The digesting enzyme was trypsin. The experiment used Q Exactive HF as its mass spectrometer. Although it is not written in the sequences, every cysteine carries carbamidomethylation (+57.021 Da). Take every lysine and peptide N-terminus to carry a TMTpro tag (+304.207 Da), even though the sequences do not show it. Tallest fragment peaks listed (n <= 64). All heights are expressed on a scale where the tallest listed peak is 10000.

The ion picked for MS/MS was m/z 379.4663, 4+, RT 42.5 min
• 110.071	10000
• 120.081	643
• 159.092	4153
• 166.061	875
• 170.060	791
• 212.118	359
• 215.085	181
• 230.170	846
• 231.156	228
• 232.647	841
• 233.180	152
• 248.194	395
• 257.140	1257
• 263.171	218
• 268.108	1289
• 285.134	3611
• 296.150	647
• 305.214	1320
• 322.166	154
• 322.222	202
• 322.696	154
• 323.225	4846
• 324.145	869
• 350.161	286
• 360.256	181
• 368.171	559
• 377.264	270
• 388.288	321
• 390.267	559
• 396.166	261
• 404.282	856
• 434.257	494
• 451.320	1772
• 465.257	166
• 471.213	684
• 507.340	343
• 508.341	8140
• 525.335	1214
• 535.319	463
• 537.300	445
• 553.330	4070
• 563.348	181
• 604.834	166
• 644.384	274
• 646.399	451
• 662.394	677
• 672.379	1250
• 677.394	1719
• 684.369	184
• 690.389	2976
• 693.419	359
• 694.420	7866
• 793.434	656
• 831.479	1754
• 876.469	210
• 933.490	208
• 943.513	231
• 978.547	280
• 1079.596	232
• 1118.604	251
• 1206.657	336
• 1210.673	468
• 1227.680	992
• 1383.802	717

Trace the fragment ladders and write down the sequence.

At charge 4+, a precursor m/z of 379.4663 gives a neutral mass of 1513.836 Da.

y ions, from the C-terminus, starting at water plus a proton (19.018):
y1 451.320: +432.302 = K(+304.21)
y2 508.341: +57.021 = G
y3 694.420: +186.079 = W
y4 831.479: +137.059 = H
y5 978.547: +147.068 = F
y6 1079.596: +101.049 = T
Beyond the last y ion, up to the whole peptide (MH+): 435.25 = M with the terminal +304.21

b ions, from the N-terminus, starting at a proton (1.007):
b2 537.300: +536.293 = a gap that fits M + T, after taking off the terminal +304.21 (order open)
b3 684.369: +147.069 = F

For the matched peptide, MTFHWGK, the calculated mass is 1513.836 Da.

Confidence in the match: 0.99
Marked peaks:
Imm-H	110.071
Imm-F	120.081
Imm-W	159.092
int FH-CO	257.140
int FH	285.134
int HW-CO	296.150
cleaved tag	305.214
int HW	324.145
y1	451.320
int FHW	471.213
y2	508.341
b2	537.300
y3-NH3	677.394
b3	684.369
y3	694.420
y4	831.479
y5	978.547
y6	1079.596